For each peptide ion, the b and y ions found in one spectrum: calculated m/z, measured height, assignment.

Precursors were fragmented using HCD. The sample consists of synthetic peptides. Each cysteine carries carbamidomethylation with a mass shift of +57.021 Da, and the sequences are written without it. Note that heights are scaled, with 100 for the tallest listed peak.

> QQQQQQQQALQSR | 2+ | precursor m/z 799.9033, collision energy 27
175.1190, int 22 = y1;
257.1244, int 53 = b2;
262.1510, int 74 = y2;
385.1830, int 49 = b3;
390.2096, int 100 = y3;
503.2936, int 64 = y4;
513.2416, int 29 = b4;
574.3307, int 73 = y5;
641.3002, int 18 = b5;
671.8447, int 25 = y11++;
702.3893, int 57 = y6;
830.4479, int 63 = y7;
897.4173, int 12 = b7;
958.5065, int 85 = y8;
1086.5651, int 60 = y9;
1214.6237, int 46 = y10;
1342.6823, int 53 = y11

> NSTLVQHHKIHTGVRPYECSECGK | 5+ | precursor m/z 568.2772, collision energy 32
147.1128, int 27 = y1;
202.0822, int 44 = b2;
204.1343, int 42 = y2;
364.1649, int 52 = y3;
493.2075, int 24 = y4;
560.5803, int 45 = y14+++;
580.2396, int 28 = y5;
640.9733, int 23 = y16+++;
686.6597, int 62 = y17+++;
721.3136, int 71 = y12++;
732.3459, int 100 = y18+++;
740.2702, int 30 = y6;
771.8374, int 75 = y13++;
775.0322, int 49 = y19+++;
808.0549, int 90 = y20+++;
840.3669, int 56 = y14++;
845.7496, int 25 = y21+++;
896.9089, int 24 = y15++;
960.9564, int 22 = y16++;
1029.4858, int 15 = y17++

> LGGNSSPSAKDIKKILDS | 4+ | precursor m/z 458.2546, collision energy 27
106.0499, int 6 = y1;
171.1128, int 12 = b2;
221.0768, int 4 = y2;
228.1343, int 3 = b3;
334.1609, int 2 = y3;
342.1772, int 5 = b4;
352.2211, int 2 = y6++;
408.7631, int 66 = y7++;
429.2092, int 10 = b5;
438.9258, int 33 = y12+++;
447.2449, int 1 = y4;
450.2327, int 1 = b10++;
461.9245, int 1 = b14+++;
466.2766, int 1 = y8++;
467.9364, int 2 = y13+++;
496.9471, int 2 = y14+++;
507.7462, int 12 = b11++;
516.2413, int 2 = b6;
530.3240, int 2 = y9++;
534.9614, int 6 = y15+++;
537.3139, int 2 = b16+++;
553.9686, int 13 = y16+++;
565.8426, int 5 = y10++;
572.9757, int 61 = y17+++;
575.3399, int 5 = y5;
575.6562, int 2 = b17+++;
609.3586, int 15 = y11++;
657.8850, int 100 = y12++;
701.4010, int 11 = y13++;
703.4349, int 4 = y6;
744.9171, int 10 = y14++;
748.9252, int 2 = b15++;
801.9385, int 2 = y15++;
816.5189, int 1 = y7;
931.5459, int 1 = y8;
1059.6409, int 1 = y9

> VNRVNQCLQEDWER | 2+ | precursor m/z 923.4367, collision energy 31
175.1190, int 42 = y1;
214.1186, int 4 = b2;
304.1616, int 4 = y2;
370.2197, int 9 = b3;
469.2881, int 3 = b4;
490.2408, int 100 = y3;
583.3311, int 5 = b5;
605.2678, int 17 = y4;
678.8199, int 2 = b11++;
711.3896, int 6 = b6;
734.3104, int 5 = y5;
816.8810, int 4 = y12++;
862.3690, int 8 = y6;
871.4203, int 5 = b7;
873.9025, int 2 = y13++;
975.4531, int 8 = y7;
984.5043, int 8 = b8;
1112.5630, int 6 = b9;
1135.4836, int 8 = y8;
1241.6056, int 11 = b10;
1263.5422, int 5 = y9;
1356.6324, int 66 = b11;
1377.5852, int 11 = y10;
1476.6536, int 8 = y11;
1542.7118, int 4 = b12;
1671.7544, int 13 = b13

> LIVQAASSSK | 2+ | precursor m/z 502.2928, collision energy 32
147.1128, int 11 = y1;
227.1754, int 59 = b2;
234.1448, int 6 = y2;
321.1768, int 8 = y3;
326.2438, int 4 = b3;
339.6745, int 5 = y7++;
389.2087, int 9 = y8++;
408.2089, int 11 = y4;
479.2460, int 15 = y5;
550.2831, int 47 = y6;
678.3417, int 39 = y7;
777.4101, int 100 = y8;
890.4942, int 10 = y9

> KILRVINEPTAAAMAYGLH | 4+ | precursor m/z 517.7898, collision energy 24
156.0768, int 50 = y1;
269.1608, int 6 = y2;
280.6450, int 9 = y5++;
326.1823, int 18 = y3;
346.1653, int 17 = y6++;
381.6838, int 5 = y7++;
436.2662, int 7 = b12+++;
459.9453, int 11 = b13+++;
489.2456, int 56 = y4;
560.2827, int 62 = y5;
582.8586, int 8 = b10++;
618.3771, int 59 = b11++;
647.3522, int 8 = y18+++;
653.8957, int 66 = b12++;
689.4142, int 100 = b13++;
691.3232, int 28 = y6;
754.9345, int 14 = b14++;
762.3604, int 13 = y7;
833.3975, int 7 = y8

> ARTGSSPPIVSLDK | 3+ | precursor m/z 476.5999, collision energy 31
147.1128, int 6 = y1;
228.1455, int 1 = b2;
262.1397, int 10 = y2;
280.6430, int 2 = b6++;
329.1694, int 23 = b7++;
375.2238, int 6 = y3;
377.6957, int 9 = b8++;
386.2342, int 11 = y7++;
434.7606, int 38 = y8++;
462.2558, int 23 = y4;
473.2467, int 6 = b5;
560.2787, int 100 = b6;
561.3243, int 32 = y5;
657.3315, int 2 = b7;
674.4083, int 18 = y6;
771.4611, int 69 = y7;
867.4683, int 6 = b9;
868.5139, int 6 = y8

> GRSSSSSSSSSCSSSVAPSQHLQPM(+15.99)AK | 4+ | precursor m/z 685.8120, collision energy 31
147.1128, int 4 = y1;
214.1299, int 1 = b2;
218.1499, int 7 = y2;
238.1166, int 1 = b5++;
325.1486, int 6 = b7++;
368.6646, int 2 = b8++;
384.8658, int 1 = y10+++;
388.1939, int 1 = b4;
408.5449, int 1 = y11+++;
412.1807, int 5 = b9++;
455.6967, int 4 = b10++;
462.2381, int 53 = y4;
475.2259, int 7 = b5;
499.2127, int 6 = b11++;
528.2687, int 5 = y9++;
562.2579, int 14 = b6;
576.7952, int 100 = y10++;
579.2280, int 5 = b12++;
581.9433, int 8 = y16+++;
590.2966, int 11 = y5;
612.3137, int 79 = y11++;
622.7440, int 2 = b13++;
649.2900, int 25 = b7;
661.8479, int 31 = y12++;
703.3807, int 12 = y6;
705.3639, int 54 = y13++;
736.3220, int 33 = b8;
748.8799, int 48 = y14++;
792.3959, int 63 = y15++;
823.3541, int 36 = b9;
840.4396, int 16 = y7;
872.4113, int 27 = y16++;
910.3861, int 27 = b10;
915.9273, int 14 = y17++;
959.4433, int 5 = y18++;
997.4181, int 28 = b11;
1002.9593, int 2 = y19++;
1055.5303, int 4 = y9;
1152.5830, int 39 = y10;
1157.4487, int 7 = b12;
1223.6201, int 14 = y11;
1244.4808, int 1 = b13

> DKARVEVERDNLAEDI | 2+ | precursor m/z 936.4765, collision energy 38
132.1019, int 10 = y1;
244.1292, int 17 = b2;
247.1288, int 19 = y2;
315.1663, int 14 = b3;
471.2674, int 22 = b4;
542.2989, int 27 = b9++;
599.8124, int 60 = b10++;
656.8339, int 23 = b11++;
699.3784, int 57 = b6;
713.3759, int 11 = b12++;
748.8944, int 7 = b13++;
798.4468, int 13 = b7;
813.4157, int 82 = b14++;
814.9156, int 10 = y14++;
870.9292, int 99 = b15++;
878.9630, int 100 = y15++;
927.4894, int 43 = b8;
945.4636, int 17 = y8;
1074.5062, int 6 = y9;
1173.5746, int 15 = y10;
1302.6172, int 13 = y11;
1401.6857, int 21 = y12

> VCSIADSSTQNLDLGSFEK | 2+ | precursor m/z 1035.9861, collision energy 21
147.1128, int 33 = y1;
260.1064, int 74 = b2;
276.1554, int 18 = y2;
347.1384, int 66 = b3;
423.2238, int 23 = y3;
460.2224, int 58 = b4;
510.2558, int 30 = y4;
531.2595, int 99 = b5;
567.2773, int 100 = y5;
646.2865, int 39 = b6;
680.3614, int 65 = y6;
733.3185, int 29 = b7;
795.3883, int 82 = y7;
906.4365, int 26 = y17++;
908.4724, int 37 = y8;
986.4518, int 17 = y18++;
1022.5153, int 56 = y9;
1049.4568, int 19 = b10;
1150.5739, int 33 = y10;
1251.6216, int 50 = y11;
1276.5837, int 19 = b12;
1338.6536, int 56 = y12;
1391.6107, int 19 = b13;
1425.6857, int 53 = y13

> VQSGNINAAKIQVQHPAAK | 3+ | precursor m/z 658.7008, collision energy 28
147.1128, int 1 = y1;
218.1499, int 1 = y2;
228.1343, int 25 = b2;
315.1663, int 3 = b3;
372.1878, int 1 = b4;
386.2398, int 9 = y4;
486.2307, int 2 = b5;
496.2878, int 1 = y9++;
523.2987, int 2 = y5;
560.3353, int 1 = y10++;
595.8538, int 2 = y11++;
599.3148, int 1 = b6;
631.3724, int 2 = y12++;
651.3573, int 2 = y6;
688.3939, int 12 = y13++;
744.9359, int 5 = y14++;
750.4257, int 3 = y7;
794.9313, int 1 = b15++;
801.9573, int 4 = y15++;
830.4681, int 13 = y16++;
873.9841, int 100 = y17++;
878.4843, int 4 = y8;
938.0134, int 5 = y18++;
991.5684, int 4 = y9;
1096.6110, int 1 = b11;
1119.6633, int 1 = y10;
1190.7004, int 1 = y11;
1261.7375, int 1 = y12

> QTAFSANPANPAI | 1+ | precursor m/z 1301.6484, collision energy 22
300.1918, int 3 = y3;
414.2347, int 5 = y4;
448.2191, int 2 = b4;
535.2511, int 1 = b5;
582.3246, int 66 = y6;
606.2882, int 3 = b6;
696.3675, int 21 = y7;
720.3311, int 24 = b7;
767.4046, int 4 = y8;
817.3839, int 3 = b8;
854.4366, int 8 = y9;
888.4210, int 17 = b9;
1001.5051, int 7 = y10;
1002.4639, int 100 = b10;
1072.5422, int 5 = y11;
1099.5167, int 5 = b11;
1170.5538, int 16 = b12